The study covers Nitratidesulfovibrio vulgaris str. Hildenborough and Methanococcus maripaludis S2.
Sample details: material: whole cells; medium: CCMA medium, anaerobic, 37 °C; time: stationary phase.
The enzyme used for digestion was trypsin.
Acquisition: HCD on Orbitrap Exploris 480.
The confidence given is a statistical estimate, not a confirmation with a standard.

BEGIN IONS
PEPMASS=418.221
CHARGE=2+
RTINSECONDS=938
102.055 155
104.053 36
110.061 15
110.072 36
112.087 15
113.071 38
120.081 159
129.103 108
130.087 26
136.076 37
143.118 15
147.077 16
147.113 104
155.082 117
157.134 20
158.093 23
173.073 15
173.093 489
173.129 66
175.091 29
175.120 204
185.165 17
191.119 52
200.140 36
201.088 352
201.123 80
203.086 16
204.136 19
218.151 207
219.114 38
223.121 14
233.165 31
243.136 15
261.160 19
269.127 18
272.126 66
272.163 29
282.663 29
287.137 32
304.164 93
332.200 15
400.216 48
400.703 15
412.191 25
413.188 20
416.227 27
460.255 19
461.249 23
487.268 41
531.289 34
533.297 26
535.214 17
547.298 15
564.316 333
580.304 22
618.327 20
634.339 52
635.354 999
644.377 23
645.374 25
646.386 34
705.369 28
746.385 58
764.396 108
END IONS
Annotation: y5 635.354; a2 173.093; b2 201.088; y4 564.316; y1 175.120; imm F 120.081; imm E 102.055; y6 764.396; y2 304.164; b3 272.126; y6-H2O 746.385; internal-AF-CO 191.119; y3-NH3 400.216; internal-AF 219.114; y2-NH3 287.137; internal-FI-CO 233.165; y4++ 282.663; y1-NH3 158.093; y5-NH3 618.327; internal-FI 261.160; imm R-NH3 112.087; internal-AFI 332.200; internal-IE 243.136
Peptide: AEAFIER
Probability correct: 99%
Not ruled out: none found
Mods: none
Chemical formula: C37H58N10O12
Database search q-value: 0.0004
Source protein: Pyruvate kinase (pyk, Q728T8)
Residues: 429-435
Organism: Nitratidesulfovibrio vulgaris
Observed mass: 834.427 Da
Order not fixed by the main ion series: F4-I5